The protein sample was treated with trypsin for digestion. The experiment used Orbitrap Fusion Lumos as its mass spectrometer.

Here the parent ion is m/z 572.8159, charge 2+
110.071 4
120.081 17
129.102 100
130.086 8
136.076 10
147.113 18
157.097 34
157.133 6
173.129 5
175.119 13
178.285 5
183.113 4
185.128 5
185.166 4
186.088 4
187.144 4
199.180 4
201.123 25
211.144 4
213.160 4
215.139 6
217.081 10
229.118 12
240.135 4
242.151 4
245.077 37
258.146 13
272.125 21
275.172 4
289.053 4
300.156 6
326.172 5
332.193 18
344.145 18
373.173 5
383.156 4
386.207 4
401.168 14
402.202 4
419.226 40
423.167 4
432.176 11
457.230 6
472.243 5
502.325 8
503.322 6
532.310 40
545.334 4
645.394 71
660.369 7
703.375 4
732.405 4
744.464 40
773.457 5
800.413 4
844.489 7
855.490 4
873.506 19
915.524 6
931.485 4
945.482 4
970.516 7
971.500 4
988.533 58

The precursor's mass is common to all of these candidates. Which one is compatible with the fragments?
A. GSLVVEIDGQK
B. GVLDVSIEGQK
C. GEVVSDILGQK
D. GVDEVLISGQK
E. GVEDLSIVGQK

The answer is D, GVDEVLISGQK. Counting the matched b and y ions gives 4 for A, 5 for B, 4 for C, 12 for D and 7 for E.

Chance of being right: 99%
Matched peaks: 129.102 -> a2 | 130.086 -> y1-17 | 147.113 -> y1 | 157.097 -> b2 | 173.129 -> int. IS-28 | 183.113 -> int. IS-18 | 185.166 -> int. VL-28 | 186.088 -> int. GQ | 201.123 -> int. IS | 213.160 -> int. VL | 217.081 -> int. DE-28 | 229.118 -> int. EV | 245.077 -> int. DE | 258.146 -> y2-17 | 272.125 -> b3 | 275.172 -> y2 | 332.193 -> y3 | 344.145 -> int. VDE | 373.173 -> a4 | 383.156 -> b4-18 | 386.207 -> int. ISGQ | 401.168 -> b4 | 402.202 -> y4-17 | 419.226 -> y4 | 457.230 -> int. DEVL | 532.310 -> y5 | 645.394 -> y6 | 744.464 -> y7 | 855.490 -> y8-18 | 873.506 -> y8 | 970.516 -> y9-18 | 971.500 -> y9-17 | 988.533 -> y9